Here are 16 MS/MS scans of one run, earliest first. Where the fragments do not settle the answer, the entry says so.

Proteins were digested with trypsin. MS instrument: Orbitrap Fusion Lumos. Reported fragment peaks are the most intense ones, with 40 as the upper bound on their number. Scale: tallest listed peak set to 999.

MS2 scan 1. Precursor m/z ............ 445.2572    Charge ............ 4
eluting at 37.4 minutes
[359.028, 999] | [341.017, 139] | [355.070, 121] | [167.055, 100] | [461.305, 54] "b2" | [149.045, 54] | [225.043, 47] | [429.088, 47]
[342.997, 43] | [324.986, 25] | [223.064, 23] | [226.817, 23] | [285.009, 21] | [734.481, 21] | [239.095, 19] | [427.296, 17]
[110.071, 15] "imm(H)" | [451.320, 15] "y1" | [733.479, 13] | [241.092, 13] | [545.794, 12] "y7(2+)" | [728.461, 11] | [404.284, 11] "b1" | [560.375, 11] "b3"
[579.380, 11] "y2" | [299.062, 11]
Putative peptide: [+304.2071]-VGVQN[+0.9840]GTTHQK[+304.2071]
Probability: 50%
Alternative assignments: n/a

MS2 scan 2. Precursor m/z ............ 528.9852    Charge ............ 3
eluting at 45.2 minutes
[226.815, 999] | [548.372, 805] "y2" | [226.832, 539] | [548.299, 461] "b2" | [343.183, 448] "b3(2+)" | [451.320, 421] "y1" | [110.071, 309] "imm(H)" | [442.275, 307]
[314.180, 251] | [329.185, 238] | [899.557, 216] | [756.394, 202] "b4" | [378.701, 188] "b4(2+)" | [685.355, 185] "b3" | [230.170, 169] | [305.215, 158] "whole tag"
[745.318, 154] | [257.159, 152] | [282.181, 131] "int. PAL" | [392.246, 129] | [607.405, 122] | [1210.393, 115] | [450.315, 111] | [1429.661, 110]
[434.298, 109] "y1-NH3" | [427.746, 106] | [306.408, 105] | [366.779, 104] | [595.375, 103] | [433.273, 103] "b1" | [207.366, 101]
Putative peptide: [+304.2071]-QN[+0.9840]HAPALPK[+304.2071]
Probability: 98%
Alternative assignments: n/a
PTMs: a TMTpro tag on the N-terminus, deamidation on N2 and a TMTpro tag on K9
Precursor error: +3.6 ppm
Matched intensity: 46%
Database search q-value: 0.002

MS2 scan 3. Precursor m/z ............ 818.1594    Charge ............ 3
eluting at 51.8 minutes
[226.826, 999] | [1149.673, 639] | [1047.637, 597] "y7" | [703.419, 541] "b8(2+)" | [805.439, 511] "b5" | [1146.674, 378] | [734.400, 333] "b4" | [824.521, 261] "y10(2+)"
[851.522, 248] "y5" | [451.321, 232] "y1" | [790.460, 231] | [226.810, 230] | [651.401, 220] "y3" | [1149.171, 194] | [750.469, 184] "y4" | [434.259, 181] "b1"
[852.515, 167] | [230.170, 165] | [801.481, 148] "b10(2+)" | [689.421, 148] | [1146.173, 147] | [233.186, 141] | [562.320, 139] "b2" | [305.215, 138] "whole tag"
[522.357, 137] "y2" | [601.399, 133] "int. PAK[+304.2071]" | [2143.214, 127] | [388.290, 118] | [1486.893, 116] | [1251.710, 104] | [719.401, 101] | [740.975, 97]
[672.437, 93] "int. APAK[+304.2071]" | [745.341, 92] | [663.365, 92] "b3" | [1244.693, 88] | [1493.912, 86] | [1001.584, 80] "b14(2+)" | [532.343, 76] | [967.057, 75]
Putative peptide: [+304.2071]-EQTAAPAK[+304.2071]PVTVEAK[+304.2071]
Probability: 99%
Alternative assignments: n/a
PTMs: a TMTpro tag on the N-terminus, a TMTpro tag on K8 and a TMTpro tag on K15
Precursor error: +1.8 ppm
Matched intensity: 49%
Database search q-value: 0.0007

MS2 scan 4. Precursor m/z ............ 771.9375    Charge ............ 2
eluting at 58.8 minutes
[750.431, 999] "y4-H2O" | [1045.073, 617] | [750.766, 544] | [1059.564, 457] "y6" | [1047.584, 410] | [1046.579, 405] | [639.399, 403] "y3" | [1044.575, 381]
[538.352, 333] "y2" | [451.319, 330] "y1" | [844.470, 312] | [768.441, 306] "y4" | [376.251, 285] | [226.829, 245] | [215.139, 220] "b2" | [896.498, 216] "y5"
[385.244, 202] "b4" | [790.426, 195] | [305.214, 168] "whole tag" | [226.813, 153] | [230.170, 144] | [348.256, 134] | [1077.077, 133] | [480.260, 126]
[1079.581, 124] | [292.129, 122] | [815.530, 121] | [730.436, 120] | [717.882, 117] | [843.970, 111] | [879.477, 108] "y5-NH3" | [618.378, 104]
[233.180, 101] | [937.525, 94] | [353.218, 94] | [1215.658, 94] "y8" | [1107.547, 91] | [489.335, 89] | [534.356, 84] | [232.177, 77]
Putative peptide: TILGVYQETSK[+304.2071]
Probability: 99%
Alternative assignments: n/a
PTMs: a TMTpro tag on K11
Precursor error: -1.4 ppm
Matched intensity: 41%
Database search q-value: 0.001
Source protein: Alginate export domain-containing protein (Bd3348, Q6MI29)
Residues: 212-222
Taxon: Bdellovibrio bacteriovorus

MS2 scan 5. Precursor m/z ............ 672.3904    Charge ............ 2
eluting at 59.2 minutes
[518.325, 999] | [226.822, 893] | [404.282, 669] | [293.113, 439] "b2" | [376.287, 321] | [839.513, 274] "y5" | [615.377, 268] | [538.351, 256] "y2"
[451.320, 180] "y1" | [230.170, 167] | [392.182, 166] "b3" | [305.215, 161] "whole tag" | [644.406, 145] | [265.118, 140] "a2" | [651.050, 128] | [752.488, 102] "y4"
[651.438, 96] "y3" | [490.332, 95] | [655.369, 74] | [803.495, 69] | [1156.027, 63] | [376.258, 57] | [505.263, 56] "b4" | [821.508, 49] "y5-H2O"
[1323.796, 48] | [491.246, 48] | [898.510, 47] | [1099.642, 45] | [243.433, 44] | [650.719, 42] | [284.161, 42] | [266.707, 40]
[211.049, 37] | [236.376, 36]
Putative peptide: YEVISTLSK[+304.2071]
Probability: 99%
Alternative assignments: n/a
PTMs: a TMTpro tag on K9
Precursor error: -0.5 ppm
Matched intensity: 30%
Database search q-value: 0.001

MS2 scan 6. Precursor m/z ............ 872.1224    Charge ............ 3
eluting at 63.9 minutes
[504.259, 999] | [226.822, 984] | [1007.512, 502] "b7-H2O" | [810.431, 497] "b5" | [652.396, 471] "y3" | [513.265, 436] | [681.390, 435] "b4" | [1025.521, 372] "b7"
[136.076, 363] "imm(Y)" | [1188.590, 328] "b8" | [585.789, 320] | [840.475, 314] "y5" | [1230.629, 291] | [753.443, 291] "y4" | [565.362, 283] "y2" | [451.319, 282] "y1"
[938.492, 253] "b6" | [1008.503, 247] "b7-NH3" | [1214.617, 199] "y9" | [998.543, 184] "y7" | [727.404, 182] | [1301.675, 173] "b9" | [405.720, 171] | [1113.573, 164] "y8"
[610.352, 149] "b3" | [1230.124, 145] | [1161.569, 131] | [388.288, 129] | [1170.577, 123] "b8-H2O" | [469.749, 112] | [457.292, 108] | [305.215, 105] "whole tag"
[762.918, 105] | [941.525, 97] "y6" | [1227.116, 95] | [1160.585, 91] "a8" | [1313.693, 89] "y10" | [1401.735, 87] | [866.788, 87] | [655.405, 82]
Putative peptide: [+304.2071]-TFGAEQSYIVTN[+0.9840]GTSTSNK[+304.2071]
Probability: 99%
Alternative assignments: n/a
PTMs: a TMTpro tag on the N-terminus, deamidation on N12 and a TMTpro tag on K19
Precursor error: +1.3 ppm
Matched intensity: 57%
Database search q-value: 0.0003

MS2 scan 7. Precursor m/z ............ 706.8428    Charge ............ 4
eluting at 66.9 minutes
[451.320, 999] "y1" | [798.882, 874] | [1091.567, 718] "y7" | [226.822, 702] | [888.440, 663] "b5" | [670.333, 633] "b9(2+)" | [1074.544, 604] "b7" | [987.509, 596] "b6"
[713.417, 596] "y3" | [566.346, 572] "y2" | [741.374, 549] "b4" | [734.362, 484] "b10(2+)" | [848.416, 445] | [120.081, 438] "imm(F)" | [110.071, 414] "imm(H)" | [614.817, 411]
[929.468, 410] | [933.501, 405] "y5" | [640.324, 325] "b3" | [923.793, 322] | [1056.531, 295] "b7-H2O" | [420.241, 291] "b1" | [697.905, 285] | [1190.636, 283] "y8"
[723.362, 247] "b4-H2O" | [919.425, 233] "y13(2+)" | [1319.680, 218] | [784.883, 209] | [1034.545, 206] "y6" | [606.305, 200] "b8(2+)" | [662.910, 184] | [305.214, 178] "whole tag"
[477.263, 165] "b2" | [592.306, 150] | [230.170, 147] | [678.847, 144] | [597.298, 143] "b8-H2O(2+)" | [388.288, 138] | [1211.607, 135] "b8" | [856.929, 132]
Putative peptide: [+304.2071]-DGYTFVSHQQEVGTGYFDK[+304.2071] plus a potassium ion in place of a proton (+37.956 Da), site not determined
Probability: 90%
Alternative assignments: n/a

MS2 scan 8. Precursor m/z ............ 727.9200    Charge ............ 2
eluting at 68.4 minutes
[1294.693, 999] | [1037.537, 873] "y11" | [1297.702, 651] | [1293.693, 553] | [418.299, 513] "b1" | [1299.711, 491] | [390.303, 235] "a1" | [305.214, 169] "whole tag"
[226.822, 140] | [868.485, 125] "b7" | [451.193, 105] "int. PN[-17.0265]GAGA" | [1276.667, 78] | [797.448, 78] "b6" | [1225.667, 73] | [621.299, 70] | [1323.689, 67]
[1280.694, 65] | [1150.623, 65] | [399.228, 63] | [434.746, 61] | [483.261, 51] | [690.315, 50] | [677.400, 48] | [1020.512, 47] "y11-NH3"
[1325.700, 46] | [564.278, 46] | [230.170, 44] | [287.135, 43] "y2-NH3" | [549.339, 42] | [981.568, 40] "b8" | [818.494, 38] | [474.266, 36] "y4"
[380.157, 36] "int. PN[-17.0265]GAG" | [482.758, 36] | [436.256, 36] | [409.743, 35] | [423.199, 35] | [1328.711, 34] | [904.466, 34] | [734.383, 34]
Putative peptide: [+304.2071]-LPN[-17.0265]GAGALGIER
Probability: 35%
Alternative assignments: n/a

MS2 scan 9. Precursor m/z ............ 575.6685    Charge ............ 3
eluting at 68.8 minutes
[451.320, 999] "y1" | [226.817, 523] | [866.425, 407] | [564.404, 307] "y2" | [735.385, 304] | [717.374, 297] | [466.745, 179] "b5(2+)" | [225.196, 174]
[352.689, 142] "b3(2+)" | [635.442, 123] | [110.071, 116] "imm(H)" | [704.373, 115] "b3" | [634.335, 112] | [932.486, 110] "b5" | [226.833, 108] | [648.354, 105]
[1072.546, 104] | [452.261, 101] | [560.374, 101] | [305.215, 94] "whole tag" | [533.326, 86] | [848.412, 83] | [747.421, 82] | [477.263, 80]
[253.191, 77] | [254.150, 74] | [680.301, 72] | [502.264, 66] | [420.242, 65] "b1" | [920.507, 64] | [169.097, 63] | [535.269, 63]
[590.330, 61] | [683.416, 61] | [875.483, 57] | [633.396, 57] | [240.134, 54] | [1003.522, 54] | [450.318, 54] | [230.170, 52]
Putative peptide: [+304.2071]-DFHIDIN[+0.9840]IK[+304.2071] picked at isotope +1
Probability: 90%
Alternative assignments: n/a
PTMs: a TMTpro tag on the N-terminus, deamidation on N7 and a TMTpro tag on K9
Matched intensity: 36%

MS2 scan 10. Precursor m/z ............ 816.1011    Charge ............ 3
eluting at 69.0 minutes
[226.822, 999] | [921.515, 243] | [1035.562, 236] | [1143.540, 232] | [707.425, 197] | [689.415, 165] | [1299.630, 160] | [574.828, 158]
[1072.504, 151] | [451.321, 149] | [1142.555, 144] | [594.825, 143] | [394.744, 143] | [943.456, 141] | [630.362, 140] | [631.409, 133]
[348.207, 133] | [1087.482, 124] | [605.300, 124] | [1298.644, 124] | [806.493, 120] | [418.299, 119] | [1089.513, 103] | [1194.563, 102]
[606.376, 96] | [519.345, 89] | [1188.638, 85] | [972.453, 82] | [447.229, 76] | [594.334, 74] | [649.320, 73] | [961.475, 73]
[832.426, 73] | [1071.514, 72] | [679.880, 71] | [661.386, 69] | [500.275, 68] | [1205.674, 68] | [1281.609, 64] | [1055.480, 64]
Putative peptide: not identified

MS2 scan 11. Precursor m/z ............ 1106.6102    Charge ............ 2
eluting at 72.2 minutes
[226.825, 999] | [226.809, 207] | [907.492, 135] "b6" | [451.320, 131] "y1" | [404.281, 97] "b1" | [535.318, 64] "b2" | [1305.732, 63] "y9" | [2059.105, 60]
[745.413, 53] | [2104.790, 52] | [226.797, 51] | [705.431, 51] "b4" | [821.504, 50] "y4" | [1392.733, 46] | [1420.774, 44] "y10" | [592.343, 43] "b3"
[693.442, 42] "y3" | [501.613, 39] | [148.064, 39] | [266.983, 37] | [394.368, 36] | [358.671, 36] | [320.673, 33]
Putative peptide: [+304.2071]-VMGLSN[+0.9840]GQAEVQELK[+304.2071]
Probability: 90%
Alternative assignments: n/a
PTMs: a TMTpro tag on the N-terminus, deamidation on N6 and a TMTpro tag on K15
Precursor error: -0.3 ppm
Matched intensity: 30%
Source protein: Alanine--tRNA ligase (alaS, P61698)
Residues: 487-501
Taxon: Bdellovibrio bacteriovorus

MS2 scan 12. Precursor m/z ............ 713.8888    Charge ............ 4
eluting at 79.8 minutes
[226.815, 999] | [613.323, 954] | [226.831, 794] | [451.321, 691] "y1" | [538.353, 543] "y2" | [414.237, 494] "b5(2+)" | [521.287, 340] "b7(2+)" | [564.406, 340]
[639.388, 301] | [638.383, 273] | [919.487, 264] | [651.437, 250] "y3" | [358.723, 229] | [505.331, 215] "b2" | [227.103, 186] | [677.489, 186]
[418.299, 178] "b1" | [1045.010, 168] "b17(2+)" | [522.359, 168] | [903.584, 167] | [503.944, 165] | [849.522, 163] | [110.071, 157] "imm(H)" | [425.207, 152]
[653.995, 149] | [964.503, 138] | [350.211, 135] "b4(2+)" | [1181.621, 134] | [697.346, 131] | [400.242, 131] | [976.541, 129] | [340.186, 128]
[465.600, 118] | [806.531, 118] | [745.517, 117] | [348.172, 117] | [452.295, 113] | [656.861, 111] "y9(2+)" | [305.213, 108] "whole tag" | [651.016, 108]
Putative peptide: [+304.2071]-ISHGQVDLSELGPNADELLSK[+304.2071], carrying a sodium ion in place of a proton (+21.982 Da) at an undetermined site
Probability: 90%
Alternative assignments: n/a

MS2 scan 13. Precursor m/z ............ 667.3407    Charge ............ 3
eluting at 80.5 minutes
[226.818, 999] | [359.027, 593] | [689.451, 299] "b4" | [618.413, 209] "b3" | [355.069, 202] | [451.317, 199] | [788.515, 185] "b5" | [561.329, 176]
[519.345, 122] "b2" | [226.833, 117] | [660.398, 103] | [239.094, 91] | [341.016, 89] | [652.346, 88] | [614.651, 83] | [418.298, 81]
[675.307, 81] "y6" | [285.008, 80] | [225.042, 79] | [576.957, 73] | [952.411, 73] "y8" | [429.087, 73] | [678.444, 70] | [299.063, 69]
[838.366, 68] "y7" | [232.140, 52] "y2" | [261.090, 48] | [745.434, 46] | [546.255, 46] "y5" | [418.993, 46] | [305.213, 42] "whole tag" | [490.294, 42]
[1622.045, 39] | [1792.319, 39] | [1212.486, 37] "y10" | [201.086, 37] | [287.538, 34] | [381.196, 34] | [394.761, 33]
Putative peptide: [+304.2071]-TLVAVMENYQ[+0.9840]QADGR
Probability: 90%
Alternative assignments: [+304.2071]-TLVAVMENYQQ[+0.9840]ADGR (prob. 10%)
PTMs: a TMTpro tag on the N-terminus and deamidation on Q10
Precursor error: -0.1 ppm
Matched intensity: 25%
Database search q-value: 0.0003

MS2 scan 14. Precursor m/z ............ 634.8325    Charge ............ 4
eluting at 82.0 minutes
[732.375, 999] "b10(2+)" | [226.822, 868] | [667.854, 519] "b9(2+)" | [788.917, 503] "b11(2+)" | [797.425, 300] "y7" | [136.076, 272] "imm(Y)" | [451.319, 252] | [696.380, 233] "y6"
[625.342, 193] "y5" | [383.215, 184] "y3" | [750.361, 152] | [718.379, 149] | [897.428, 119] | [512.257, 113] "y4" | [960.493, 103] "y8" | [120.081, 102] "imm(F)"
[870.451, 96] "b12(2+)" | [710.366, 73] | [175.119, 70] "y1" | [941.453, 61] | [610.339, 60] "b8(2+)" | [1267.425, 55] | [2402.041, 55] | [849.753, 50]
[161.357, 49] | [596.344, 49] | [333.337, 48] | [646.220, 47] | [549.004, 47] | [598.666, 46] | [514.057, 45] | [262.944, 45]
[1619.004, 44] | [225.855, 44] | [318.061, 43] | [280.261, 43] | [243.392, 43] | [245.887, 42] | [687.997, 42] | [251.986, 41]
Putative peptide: [+304.2071]-N[+0.9840]AFRPQTVDELYTALEHAR
Probability: 70%
Alternative assignments: [+304.2071]-NAFRPQ[+0.9840]TVDELYTALEHAR (prob. 25%)
Source protein: 1,4-dihydroxy-2-naphthoyl-CoA synthase (menB, Q6MHP8)
Residues: 44-62
Taxon: Bdellovibrio bacteriovorus

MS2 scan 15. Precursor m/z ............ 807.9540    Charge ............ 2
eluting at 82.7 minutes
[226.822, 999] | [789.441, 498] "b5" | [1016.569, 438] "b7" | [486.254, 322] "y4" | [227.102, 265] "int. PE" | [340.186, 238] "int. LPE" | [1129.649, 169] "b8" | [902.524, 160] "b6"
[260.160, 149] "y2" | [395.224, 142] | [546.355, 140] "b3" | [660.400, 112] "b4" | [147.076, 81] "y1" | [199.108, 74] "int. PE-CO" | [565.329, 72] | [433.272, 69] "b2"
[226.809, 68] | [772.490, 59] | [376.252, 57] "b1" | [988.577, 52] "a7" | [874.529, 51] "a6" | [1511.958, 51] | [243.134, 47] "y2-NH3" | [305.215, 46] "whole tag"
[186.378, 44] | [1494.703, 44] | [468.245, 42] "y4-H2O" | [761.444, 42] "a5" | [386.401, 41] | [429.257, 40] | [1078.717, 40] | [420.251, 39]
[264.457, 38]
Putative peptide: [+304.2071]-AGLNEINLPELQ
Probability: 99%
Alternative assignments: n/a
PTMs: a TMTpro tag on the N-terminus
Precursor error: -0.9 ppm
Matched intensity: 65%
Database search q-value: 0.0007

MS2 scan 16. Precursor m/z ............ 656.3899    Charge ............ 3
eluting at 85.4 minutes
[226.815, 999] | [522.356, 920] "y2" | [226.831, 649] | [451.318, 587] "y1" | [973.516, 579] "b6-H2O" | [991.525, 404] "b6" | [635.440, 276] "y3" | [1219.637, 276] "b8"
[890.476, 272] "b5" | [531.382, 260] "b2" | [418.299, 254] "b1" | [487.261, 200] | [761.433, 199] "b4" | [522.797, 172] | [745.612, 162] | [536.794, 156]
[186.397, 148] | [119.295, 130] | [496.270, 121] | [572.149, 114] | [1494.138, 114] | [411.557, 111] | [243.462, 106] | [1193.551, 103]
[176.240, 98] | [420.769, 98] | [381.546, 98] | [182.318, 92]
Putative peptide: [+304.2071]-ILN[+0.9840]DETVELLAK[+304.2071]
Probability: 75%
Alternative assignments: [+304.2071]-IIN[+0.9840]DETVEILAK[+304.2071] (prob. 10%); [+304.2071]-ILN[+0.9840]DETVEILAK[+304.2071] (prob. 10%)